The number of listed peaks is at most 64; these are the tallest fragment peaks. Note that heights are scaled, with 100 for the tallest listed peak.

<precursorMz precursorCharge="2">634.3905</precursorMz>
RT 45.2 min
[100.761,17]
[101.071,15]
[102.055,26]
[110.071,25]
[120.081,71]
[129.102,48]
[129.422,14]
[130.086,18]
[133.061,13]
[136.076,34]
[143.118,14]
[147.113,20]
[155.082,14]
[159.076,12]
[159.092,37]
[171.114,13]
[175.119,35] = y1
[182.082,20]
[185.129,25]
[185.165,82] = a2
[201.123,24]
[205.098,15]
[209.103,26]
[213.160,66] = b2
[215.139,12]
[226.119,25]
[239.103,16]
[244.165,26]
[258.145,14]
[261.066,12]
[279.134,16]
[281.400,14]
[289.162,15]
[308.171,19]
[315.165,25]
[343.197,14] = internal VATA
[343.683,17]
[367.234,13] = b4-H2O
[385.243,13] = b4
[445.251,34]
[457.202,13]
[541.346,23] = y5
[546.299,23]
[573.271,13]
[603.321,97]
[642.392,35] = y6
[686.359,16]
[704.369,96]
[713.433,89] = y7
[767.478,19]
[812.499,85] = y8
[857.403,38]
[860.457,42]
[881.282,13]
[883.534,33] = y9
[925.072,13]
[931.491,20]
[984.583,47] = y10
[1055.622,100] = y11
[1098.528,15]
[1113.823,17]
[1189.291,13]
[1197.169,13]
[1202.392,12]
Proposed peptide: LVATAVATGLPVR
How sure: firm
Molecular formula: C57H102N16O16 | Calculated monoisotopic mass: 1266.7660 Da | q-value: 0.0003 | Neutral mass: 1266.766 Da | Order not shown by the fragments: L1-V2, G9-V12

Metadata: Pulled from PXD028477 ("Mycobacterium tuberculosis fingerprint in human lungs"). Organisms in this study: Homo sapiens and Mycobacterium tuberculosis H37Rv. Sample details: material: exhaled breath condensate; extract: total protein, trypsin digest. The peptides come from proteins digested with trypsin. Measured on Q Exactive HF-X.